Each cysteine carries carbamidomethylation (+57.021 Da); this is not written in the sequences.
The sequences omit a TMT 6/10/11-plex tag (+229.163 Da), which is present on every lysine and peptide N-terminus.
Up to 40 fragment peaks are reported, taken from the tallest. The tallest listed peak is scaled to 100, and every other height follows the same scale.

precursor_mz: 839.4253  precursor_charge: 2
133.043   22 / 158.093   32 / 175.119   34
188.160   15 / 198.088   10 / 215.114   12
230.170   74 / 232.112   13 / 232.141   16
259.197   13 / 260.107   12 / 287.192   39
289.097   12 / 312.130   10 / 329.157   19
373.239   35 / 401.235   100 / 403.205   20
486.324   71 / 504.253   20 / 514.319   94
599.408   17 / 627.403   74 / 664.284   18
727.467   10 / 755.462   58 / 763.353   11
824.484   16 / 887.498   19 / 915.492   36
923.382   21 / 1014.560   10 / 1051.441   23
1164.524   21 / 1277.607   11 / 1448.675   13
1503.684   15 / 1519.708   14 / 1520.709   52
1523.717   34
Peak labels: 175.119 [y1]; 232.141 [y2]; 403.205 [y4]; 504.253 [y5]; 664.284 [y6]; 763.353 [y7]; 923.382 [y8]; 1051.441 [y9]; 1164.524 [y10]; 1277.607 [y11]; 287.192 [b1]; 401.235 [b2]; 514.319 [b3]; 627.403 [b4]; 755.462 [b5]; 915.492 [b6]; 1014.560 [b7]; 158.093 [y1-NH3]; 215.114 [y2-NH3]; 329.157 [y3-NH3]; 259.197 [a1]; 373.239 [a2]; 486.324 [a3]; 599.408 [a4]; 727.467 [a5]; 887.498 [a6]; 232.112 [int(CV-CO)]; 260.107 [int(CV)]; 289.097 [int(QC)]; 133.043 [Imm-C(cam)]; 230.170 [whole tag]
Best candidate: GNLLQCVCTGNGR [confident]
Molecular formula: C64[13C]4H117N22[15N]O22S2
Theoretical neutral mass: 1676.8289 Da
Mass error: +4.2 ppm
Protein match: Fibronectin (Fn1, P11276)
Location: 254-266
Taxon: Mus musculus
Measured neutral mass: 1676.836 Da

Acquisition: Source species: Mus musculus. The digesting enzyme was trypsin. Fragment spectra were generated by HCD and measured on Q Exactive HF.